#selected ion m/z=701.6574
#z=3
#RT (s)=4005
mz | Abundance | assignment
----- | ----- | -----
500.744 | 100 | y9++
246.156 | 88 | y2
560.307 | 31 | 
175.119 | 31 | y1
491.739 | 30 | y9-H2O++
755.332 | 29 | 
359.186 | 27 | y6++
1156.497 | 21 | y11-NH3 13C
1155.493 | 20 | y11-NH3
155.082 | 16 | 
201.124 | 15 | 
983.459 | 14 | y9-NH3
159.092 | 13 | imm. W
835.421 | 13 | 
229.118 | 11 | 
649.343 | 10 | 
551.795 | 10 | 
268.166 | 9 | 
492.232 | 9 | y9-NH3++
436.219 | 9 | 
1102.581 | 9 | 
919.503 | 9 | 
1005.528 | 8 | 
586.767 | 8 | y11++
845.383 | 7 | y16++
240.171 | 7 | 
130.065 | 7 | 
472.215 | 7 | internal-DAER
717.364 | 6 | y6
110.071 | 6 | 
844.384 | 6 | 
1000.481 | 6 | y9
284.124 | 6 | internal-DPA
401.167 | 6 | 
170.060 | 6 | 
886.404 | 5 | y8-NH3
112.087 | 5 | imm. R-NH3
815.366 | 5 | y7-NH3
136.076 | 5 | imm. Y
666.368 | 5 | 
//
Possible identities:
#1 WAGVSGYVE(-h2o)GDPADAERDAR: 20%
#2 WAGVS(-h2o)GYVEGDPADAERDAR: 15%
These differ only in where the modification sits.
Precursor neutral mass: 2101.950 Da

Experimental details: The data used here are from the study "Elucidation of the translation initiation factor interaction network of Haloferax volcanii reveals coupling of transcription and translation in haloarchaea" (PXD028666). Sample: Haloferax volcanii. Sample conditions: material: cytoplasmic extract, nickel affinity eluate; extract: His6-tag co-affinity isolation, tryptic digest. The protease here was trypsin. These are HCD spectra acquired on LTQ Orbitrap Velos.